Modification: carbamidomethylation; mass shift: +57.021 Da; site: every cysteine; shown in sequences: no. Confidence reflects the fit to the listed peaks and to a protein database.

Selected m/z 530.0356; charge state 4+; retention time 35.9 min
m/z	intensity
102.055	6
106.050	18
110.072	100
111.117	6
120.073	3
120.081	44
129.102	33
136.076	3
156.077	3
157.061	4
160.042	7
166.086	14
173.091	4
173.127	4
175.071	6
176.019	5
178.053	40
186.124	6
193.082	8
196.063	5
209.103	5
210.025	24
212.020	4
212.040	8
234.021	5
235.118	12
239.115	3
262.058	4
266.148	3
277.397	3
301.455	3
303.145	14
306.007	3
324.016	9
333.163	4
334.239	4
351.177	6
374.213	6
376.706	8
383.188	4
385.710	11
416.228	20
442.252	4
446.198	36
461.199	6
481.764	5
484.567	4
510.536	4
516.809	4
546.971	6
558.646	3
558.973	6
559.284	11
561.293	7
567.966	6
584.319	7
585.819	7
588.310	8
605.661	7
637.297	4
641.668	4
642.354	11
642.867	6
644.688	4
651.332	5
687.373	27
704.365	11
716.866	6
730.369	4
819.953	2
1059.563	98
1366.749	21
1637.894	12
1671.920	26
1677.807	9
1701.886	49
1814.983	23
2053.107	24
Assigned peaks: 166.086 (y1), 303.145 (y2), 416.228 (y3), 584.319 (y5), 585.819 (y10++), 642.354 (y11++), 1671.920 (y14), 175.071 (b2), 446.198 (b4), 559.284 (b5), 687.373 (b6), 1701.886 (b15), 567.966 (b15+++), 1814.983 (b16), 605.661 (b16+++), 1366.749 (y12-CH4SO), 157.061 (b2-H2O), 1637.894 (b15-CH4SO), 102.055 (immonium E), 110.072 (immonium H), 120.081 (immonium F)
Ranking:
  SSRDLKM[+15.9949]LETVRTPALHF 99%
PTMs: oxidation on M7; Elemental formula: C92H153N27O28S; Precursor mass error: +1.6 ppm; Intensity explained: 47%; Cleavages seen: 10 of 17; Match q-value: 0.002; Protein match: Apolipoprotein B-100 (APOB, P04114); Location: 1306-1323; Species: Homo sapiens; Precursor neutral mass: 2116.113 Da

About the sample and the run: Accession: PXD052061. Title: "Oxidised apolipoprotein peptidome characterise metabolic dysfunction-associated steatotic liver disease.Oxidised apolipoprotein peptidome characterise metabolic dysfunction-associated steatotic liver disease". Organism: Homo sapiens. Recorded for this sample: material: serum. The spectra come from peptides that were not subjected to protease digestion. Analysis was carried out on Q Exactive.